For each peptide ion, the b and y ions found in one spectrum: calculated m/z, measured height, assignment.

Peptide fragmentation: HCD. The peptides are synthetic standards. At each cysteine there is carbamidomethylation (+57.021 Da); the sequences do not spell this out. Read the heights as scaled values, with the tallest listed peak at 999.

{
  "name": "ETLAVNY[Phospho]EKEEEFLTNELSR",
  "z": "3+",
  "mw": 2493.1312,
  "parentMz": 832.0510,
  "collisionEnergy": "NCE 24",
  "peak_list": {"231.098": [60, "b2"], "262.151": [30, "y2"], "344.182": [70, "b3"], "415.219": [100, "b4"], "504.278": [20, "y4"], "514.287": [70, "b5"], "618.321": [100, "y5"], "693.795": [30, "b11++"], "719.368": [310, "y6"], "812.397": [30, "y13++"], "832.452": [999, "y7"], "933.911": [150, "y14++"], "979.521": [110, "y8"], "990.933": [889, "y15++"], "1040.467": [709, "y16++"], "1075.986": [569, "y17++"], "1108.563": [30, "y9"], "1132.528": [190, "y18++"]}
}

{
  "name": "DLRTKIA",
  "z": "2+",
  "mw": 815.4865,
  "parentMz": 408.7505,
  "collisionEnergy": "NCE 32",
  "peak_list": {"203.139": [130, "y2"], "229.118": [40, "b2"], "307.685": [50, "b5++"], "351.237": [150, "y6++"], "364.227": [350, "b6++"], "385.219": [90, "b3"], "486.267": [70, "b4"], "588.383": [60, "y5"], "614.362": [999, "b5"], "727.446": [30, "b6"]}
}

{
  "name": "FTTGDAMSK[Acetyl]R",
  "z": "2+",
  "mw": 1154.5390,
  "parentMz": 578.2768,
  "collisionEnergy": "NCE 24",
  "peak_list": {"175.119": [50, "y1"], "249.123": [370, "b2"], "345.224": [70, "y2"], "350.171": [10, "b3"], "407.193": [10, "b4"], "432.257": [300, "y3"], "454.219": [350, "y8++"], "504.743": [100, "y9++"], "522.219": [70, "b5"], "563.297": [340, "y4"], "593.257": [30, "b6"], "634.334": [320, "y5"], "724.297": [10, "b7"], "749.361": [230, "y6"], "806.383": [470, "y7"], "907.430": [999, "y8"], "1008.478": [150, "y9"]}
}

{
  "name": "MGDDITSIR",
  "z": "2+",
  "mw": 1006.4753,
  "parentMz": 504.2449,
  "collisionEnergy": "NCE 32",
  "peak_list": {"175.119": [310, "y1"], "189.069": [210, "b2"], "288.203": [80, "y2"], "304.096": [150, "b3"], "375.235": [150, "y3"], "419.123": [260, "b4"], "476.283": [849, "y4"], "532.207": [20, "b5"], "589.367": [410, "y5"], "704.394": [320, "y6"], "819.421": [320, "y7"], "876.442": [999, "y8"]}
}

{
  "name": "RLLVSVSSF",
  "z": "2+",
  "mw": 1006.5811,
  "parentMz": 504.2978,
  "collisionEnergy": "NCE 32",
  "peak_list": {"166.086": [999, "y1"], "253.118": [579, "y2"], "285.192": [20, "b5++"], "340.150": [80, "y3"], "378.242": [20, "b7++"], "383.277": [100, "b3"], "482.345": [290, "b4"], "569.377": [579, "b5"], "668.445": [639, "b6"], "755.477": [599, "b7"], "842.509": [440, "b8"]}
}

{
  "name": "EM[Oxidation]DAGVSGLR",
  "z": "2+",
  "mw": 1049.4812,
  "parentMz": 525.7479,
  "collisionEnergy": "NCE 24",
  "peak_list": {"175.119": [60, "y1"], "277.085": [90, "b2"], "288.203": [30, "y2"], "345.224": [210, "y3"], "392.112": [30, "b3"], "432.257": [889, "y4"], "461.227": [60, "y9++"], "463.149": [40, "b4"], "520.171": [10, "b5"], "531.325": [200, "y5"], "588.346": [999, "y6"], "619.239": [30, "b6"], "659.383": [200, "y7"], "774.410": [619, "y8"]}
}

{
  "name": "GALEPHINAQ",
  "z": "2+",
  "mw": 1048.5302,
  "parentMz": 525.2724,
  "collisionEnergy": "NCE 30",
  "peak_list": {"129.066": [184, "b2"], "147.076": [999, "y1"], "218.114": [158, "y2"], "242.150": [368, "b3"], "371.193": [79, "b4"], "445.241": [53, "y4"], "452.238": [26, "b9++"], "461.243": [53, "y8++"], "582.299": [158, "y5"], "679.352": [920, "y6"], "718.388": [53, "b7"], "808.395": [210, "y7"], "832.431": [79, "b8"], "903.468": [184, "b9"], "921.479": [105, "y8"]}
}

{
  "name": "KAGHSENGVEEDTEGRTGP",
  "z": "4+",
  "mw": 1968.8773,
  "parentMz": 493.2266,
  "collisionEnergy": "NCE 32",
  "peak_list": {"116.071": [160, "y1"], "173.092": [90, "y2"], "197.614": [10, "b4++"], "200.139": [10, "b2"], "241.130": [10, "b5++"], "274.140": [50, "y3"], "305.651": [20, "b6++"], "337.161": [10, "b10+++"], "359.180": [50, "y7++"], "362.672": [30, "b7++"], "391.183": [320, "b8++"], "394.220": [80, "b4"], "430.241": [50, "y4"], "440.717": [370, "b9++"], "452.201": [20, "b13+++"], "481.252": [20, "b5"], "487.262": [999, "y5"], "505.239": [350, "b10++"], "569.760": [130, "b11++"], "610.294": [40, "b6"], "616.305": [519, "y6"], "627.273": [160, "b12++"], "677.797": [20, "b13++"], "717.353": [180, "y7"], "724.337": [40, "b7"], "781.359": [110, "b8"], "832.380": [80, "y8"], "880.427": [120, "b9"], "1009.470": [40, "b10"]}
}

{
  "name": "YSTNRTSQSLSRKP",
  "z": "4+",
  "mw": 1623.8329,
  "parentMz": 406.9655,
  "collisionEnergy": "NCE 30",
  "peak_list": {"116.071": [400, "y1"], "244.153": [40, "y4++"], "251.103": [90, "b2"], "300.695": [100, "y5++"], "344.211": [160, "y6++"], "400.267": [50, "y3"], "408.240": [20, "y7++"], "425.237": [80, "y11+++"], "451.756": [20, "y8++"], "458.920": [320, "y12+++"], "487.299": [999, "y4"], "487.930": [599, "y13+++"], "580.331": [140, "y10++"], "600.383": [420, "y5"], "637.352": [659, "y11++"], "687.415": [739, "y6"], "687.876": [190, "y12++"], "815.473": [50, "y7"]}
}

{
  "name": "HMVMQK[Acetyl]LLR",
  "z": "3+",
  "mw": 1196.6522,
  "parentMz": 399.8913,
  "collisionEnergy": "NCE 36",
  "peak_list": {"175.119": [999, "y1"], "269.107": [889, "b2"], "288.203": [609, "y2"], "368.175": [599, "b3"], "401.287": [649, "y3"], "499.216": [160, "b4"], "571.393": [350, "y4"], "627.274": [90, "b5"]}
}

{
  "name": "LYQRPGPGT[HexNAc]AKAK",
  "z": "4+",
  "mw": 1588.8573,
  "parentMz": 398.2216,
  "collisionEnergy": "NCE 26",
  "peak_list": {"147.113": [210, "y1"], "218.150": [440, "y2"], "277.155": [999, "b2"], "281.161": [200, "b4++"], "329.687": [20, "b5++"], "346.245": [130, "y3"], "358.198": [100, "b6++"], "405.213": [40, "b3"], "406.724": [40, "b7++"], "417.282": [110, "y4"], "435.235": [30, "b8++"], "561.314": [170, "b4"], "715.389": [210, "b6"], "869.463": [30, "b8"]}
}

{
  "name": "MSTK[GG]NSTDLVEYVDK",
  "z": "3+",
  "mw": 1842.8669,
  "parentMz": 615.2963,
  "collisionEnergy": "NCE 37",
  "peak_list": {"147.113": [509, "y1"], "219.080": [170, "b2"], "262.140": [999, "y2"], "361.208": [539, "y3"], "524.271": [719, "y4"], "562.265": [100, "b4"], "653.314": [829, "y5"], "676.308": [60, "b5"], "752.383": [609, "y6"], "763.340": [50, "b6"], "865.467": [200, "y7"], "979.415": [130, "b8"], "980.494": [280, "y8"], "1081.541": [70, "y9"], "1168.573": [70, "y10"], "1282.616": [40, "y11"]}
}

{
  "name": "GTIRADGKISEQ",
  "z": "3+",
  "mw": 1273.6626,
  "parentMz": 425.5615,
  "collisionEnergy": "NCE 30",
  "peak_list": {"147.076": [873, "y1"], "159.076": [400, "b2"], "276.119": [32, "y2"], "428.262": [84, "b4"], "456.767": [126, "b9++"], "499.299": [53, "b5"], "500.283": [105, "b10++"], "502.262": [147, "y9++"], "558.804": [999, "y10++"], "564.804": [126, "b11++"], "609.328": [74, "y11++"], "614.326": [210, "b6"], "661.352": [63, "y6"], "671.347": [168, "b7"], "799.442": [179, "b8"], "912.526": [74, "b9"]}
}